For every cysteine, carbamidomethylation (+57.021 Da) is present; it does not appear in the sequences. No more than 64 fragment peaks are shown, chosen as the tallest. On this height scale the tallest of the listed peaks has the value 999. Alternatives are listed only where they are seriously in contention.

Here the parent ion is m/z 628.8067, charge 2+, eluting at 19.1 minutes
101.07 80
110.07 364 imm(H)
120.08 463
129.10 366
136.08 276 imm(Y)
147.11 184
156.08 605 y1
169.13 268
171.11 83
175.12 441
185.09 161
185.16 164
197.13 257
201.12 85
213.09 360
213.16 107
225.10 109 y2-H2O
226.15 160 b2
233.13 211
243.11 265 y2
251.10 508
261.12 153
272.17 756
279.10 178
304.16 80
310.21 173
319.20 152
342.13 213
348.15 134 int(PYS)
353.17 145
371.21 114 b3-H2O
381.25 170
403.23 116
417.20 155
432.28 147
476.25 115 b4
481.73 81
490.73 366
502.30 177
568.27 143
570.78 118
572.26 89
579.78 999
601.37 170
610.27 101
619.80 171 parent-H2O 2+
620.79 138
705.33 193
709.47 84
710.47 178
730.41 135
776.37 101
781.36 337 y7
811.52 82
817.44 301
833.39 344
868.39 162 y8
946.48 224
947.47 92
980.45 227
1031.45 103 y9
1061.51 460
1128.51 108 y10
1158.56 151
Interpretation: KPYSPPSWASH [99%]
Modified residues: none
Chemical formula: C59H81N15O16
Intensity explained: 21%
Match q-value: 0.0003
Neutral mass: 1255.599 Da
Order taken from the database: P5-A9

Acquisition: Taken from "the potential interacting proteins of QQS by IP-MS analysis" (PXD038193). The biological material was derived from Arabidopsis thaliana. Recorded for this sample: material: anthers; time: flower stage 12-15; genotype: wild type; extract: anti-FLAG immunoprecipitation. The protease used was trypsin. Acquisition details: instrument LTQ, fragmentation HCD.